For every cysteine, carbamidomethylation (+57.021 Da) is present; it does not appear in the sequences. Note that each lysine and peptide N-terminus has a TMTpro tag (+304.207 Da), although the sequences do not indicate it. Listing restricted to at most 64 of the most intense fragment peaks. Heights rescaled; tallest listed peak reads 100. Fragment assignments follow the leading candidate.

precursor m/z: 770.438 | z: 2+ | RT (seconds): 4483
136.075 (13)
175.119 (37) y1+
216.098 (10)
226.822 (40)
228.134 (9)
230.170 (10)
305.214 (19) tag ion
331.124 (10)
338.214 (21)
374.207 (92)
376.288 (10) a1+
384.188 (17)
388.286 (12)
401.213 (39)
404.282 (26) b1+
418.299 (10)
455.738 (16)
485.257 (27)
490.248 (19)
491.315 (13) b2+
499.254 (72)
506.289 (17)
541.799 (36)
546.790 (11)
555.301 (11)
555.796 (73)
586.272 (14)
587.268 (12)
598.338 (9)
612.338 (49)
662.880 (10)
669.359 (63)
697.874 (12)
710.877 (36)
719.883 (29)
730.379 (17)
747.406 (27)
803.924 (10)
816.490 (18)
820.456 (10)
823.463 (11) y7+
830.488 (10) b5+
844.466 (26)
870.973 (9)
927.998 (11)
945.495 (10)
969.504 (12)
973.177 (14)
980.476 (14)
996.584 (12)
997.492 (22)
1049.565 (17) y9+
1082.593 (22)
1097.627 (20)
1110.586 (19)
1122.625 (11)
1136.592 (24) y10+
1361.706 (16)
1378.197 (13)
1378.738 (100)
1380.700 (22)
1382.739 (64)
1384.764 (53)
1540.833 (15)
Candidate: VSPEIFSTSLR - 0.90
Mods: only the fixed ones
Share of listed intensity explained: 11%
Backbone bonds with an ion: 5 of 10
Observed mass: 1538.861 Da
Likely also present: RGNDYSILNTVSENLTYKPER, charge 4, m/z 770.17; its peaks: y3+ 401.21, b4+ 747.41, y5+ 996.58, y6+ 1097.63, b7+ 1110.59, y10+ 1540.83

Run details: The proteins were cleaved with trypsin. Instrument for these spectra: Orbitrap Fusion Lumos.